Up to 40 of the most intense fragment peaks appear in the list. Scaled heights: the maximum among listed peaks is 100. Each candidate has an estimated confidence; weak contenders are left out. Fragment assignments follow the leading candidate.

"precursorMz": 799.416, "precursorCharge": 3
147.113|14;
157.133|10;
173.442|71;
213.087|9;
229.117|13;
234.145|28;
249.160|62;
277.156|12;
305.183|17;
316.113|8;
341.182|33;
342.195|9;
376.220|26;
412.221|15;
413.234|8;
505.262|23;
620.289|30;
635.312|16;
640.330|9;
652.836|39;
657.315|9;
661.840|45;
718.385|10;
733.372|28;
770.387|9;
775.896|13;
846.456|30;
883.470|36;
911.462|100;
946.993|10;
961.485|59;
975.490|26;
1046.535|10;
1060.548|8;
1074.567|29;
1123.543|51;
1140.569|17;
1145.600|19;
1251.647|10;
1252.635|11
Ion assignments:
m/z 147.113: y1 +K
m/z 234.145: y2 +S
m/z 305.183: y3 +A
m/z 376.220: y4 +A
m/z 505.262: y5 +E
m/z 620.289: y6 +D
m/z 733.372: y7 +I
m/z 846.456: y8 +L
m/z 961.485: y9 +D
m/z 1074.567: y10 +I
m/z 1145.600: y11 +A
m/z 1060.548: y19^2
m/z 277.156: b2 +YI
m/z 635.312: b5 +SDR
m/z 911.462: b7 +YL
m/z 1123.543: b9 +PD
m/z 1251.647: b10 +K
m/z 661.840: b11^2 +A
m/z 718.385: b12^2 +I
m/z 775.896: b13^2 +D
m/z 1046.535: b18^2
m/z 652.836: b11-18^2
m/z 249.160: a2
m/z 883.470: a7
m/z 213.087: PD internal
m/z 229.117: ID internal
m/z 316.113: DEA internal
m/z 341.182: PDK internal
m/z 412.221: PDKA internal
m/z 640.330: PDKAID internal
Shortlist:
* YISDRYLPDKAIDLIDEAASK, probability 99%
Modifications: none; Formula: C107H170N26O36; Explained intensity: 82%; Neutral mass: 2395.226 Da; Order not shown by the fragments: Y1-I2, S3-R5, Y6-L7, P8-D9

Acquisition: The sample material stems from Clostridioides difficile 630. Recorded for this sample: strain: 630; material: cell lysate; extract: RNA-bait pull-down eluate (streptavidin beads). The proteins had been digested by trypsin. Tandem mass spectra were obtained on Orbitrap Fusion by means of HCD fragmentation.